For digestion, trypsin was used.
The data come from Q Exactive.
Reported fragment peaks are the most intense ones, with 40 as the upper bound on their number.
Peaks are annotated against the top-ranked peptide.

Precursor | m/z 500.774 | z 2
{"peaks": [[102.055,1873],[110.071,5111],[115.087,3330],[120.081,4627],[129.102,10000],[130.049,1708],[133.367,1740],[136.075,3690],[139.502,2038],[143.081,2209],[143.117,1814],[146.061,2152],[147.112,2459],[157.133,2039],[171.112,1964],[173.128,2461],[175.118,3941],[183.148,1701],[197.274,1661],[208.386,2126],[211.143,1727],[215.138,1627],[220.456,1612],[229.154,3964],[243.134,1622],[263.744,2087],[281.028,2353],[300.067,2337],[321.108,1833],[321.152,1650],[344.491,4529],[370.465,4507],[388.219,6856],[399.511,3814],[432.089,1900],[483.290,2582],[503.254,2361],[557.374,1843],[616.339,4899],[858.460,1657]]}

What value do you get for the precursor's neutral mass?
Neutral mass: 999.533 Da; formula: (m/z − 1.00728) × 2.

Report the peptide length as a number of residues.
A total of 9 residues.

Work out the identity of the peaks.
102.055,immonium E
115.087,a(2)
143.081,b(2)
175.118,y(1)
503.254,y(4)
616.339,y(5)
858.460,y(7)

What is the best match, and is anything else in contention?
AALELAEQR 0.99